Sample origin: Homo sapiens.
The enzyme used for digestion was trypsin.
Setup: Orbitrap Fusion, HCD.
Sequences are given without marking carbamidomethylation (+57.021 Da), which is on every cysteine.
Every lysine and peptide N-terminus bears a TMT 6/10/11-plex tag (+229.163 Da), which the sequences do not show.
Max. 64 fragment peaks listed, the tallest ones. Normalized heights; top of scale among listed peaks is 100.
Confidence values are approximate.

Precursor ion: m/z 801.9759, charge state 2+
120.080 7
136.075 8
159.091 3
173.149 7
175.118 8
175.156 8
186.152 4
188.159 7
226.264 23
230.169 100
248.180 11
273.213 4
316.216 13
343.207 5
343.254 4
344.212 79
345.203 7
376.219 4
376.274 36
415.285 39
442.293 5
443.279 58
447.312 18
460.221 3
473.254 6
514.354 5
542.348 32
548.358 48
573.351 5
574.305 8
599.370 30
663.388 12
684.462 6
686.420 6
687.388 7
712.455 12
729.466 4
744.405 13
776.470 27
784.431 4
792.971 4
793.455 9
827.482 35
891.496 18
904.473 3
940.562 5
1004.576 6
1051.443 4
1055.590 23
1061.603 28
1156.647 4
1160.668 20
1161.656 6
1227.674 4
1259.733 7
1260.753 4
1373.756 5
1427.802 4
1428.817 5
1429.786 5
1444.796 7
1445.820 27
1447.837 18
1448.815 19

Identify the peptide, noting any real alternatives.
NVVGIDLDTAK, probability 99%

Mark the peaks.
m/z 230.169: whole tag
m/z 316.216: a1
m/z 344.212: b1
m/z 376.274: y1
m/z 415.285: a2
m/z 443.279: b2
m/z 447.312: y2
m/z 514.354: a3
m/z 542.348: b3
m/z 548.358: y3
m/z 599.370: b4
m/z 663.388: y4
m/z 684.462: a5
m/z 712.455: b5
m/z 776.470: y5
m/z 792.971: prec-H2O^2+
m/z 793.455: prec-NH3^2+
m/z 827.482: b6
m/z 891.496: y6
m/z 940.562: b7
m/z 1004.576: y7
m/z 1055.590: b8
m/z 1061.603: y8
m/z 1156.647: b9
m/z 1160.668: y9
m/z 1227.674: b10
m/z 1259.733: y10

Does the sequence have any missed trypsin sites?
It has none.

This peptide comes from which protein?
Lysine-specific demethylase 3A (KDM3A, Q9Y4C1), residues 609 to 619.

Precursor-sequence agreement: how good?
The computed m/z is 801.9770; the error is therefore -1.4 ppm.